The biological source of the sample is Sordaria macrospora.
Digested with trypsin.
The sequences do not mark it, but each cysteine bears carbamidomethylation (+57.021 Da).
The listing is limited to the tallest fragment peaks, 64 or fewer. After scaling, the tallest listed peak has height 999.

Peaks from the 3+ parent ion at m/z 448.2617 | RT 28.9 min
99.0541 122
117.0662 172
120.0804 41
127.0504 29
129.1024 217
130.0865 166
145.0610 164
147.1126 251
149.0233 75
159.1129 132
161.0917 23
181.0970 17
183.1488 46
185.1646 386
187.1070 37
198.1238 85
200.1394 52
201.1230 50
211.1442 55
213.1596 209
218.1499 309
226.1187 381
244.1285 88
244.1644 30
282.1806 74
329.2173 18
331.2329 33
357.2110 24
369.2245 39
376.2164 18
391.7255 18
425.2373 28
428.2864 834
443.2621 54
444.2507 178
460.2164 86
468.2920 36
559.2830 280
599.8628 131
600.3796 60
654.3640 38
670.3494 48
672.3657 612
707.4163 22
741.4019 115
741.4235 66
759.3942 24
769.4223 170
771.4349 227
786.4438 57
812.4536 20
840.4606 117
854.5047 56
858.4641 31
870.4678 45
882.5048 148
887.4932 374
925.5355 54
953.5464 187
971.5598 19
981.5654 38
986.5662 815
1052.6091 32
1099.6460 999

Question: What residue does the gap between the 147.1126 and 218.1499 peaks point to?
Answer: Observed difference: 71.0373. Matching residue: alanine (A). Residue mass: 71.0371.

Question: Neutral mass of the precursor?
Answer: The calculation (m/z − 1.00728) × 3 returns 1341.763 Da.

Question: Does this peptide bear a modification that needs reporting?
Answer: No modifications to list.

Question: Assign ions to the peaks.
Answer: 147.1126 [y1+], 218.1499 [y2+], 331.2329 [y3+], 428.2864 [y4+], 786.4438 [y7+], 887.4932 [y8+], 444.2507 [y8++], 986.5662 [y9+], 1099.6460 [y10+], 599.8628 [y11++], 145.0610 [b2+], 244.1285 [b3+], 357.2110 [b4+], 129.1024 [y1-H2O+], 130.0865 [y1-NH3+], 200.1394 [y2-H2O+], 201.1230 [y2-NH3+], 769.4223 [y7-NH3+], 870.4678 [y8-NH3+], 127.0504 [b2-H2O+], 226.1187 [b3-H2O+], 391.7255 [b8-H2O++], 117.0662 [a2+], 329.2173 [a4+], 159.1129 [int SV-CO], 183.1488 [int PL-CO], 185.1646 [int VL-CO], 187.1070 [int SV], 211.1442 [int PL], 213.1596 [int VL], 282.1806 [int PLA], 460.2164 [int TSRD]

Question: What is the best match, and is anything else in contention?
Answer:
#1 GSVLVTSRDPLAK (0.99)

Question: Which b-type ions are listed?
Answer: b2, b3 and b4.

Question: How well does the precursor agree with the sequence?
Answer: Using the theoretical m/z of 448.2611, one obtains an error of +1.2 ppm.

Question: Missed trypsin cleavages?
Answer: Total missed: 1 (after R8).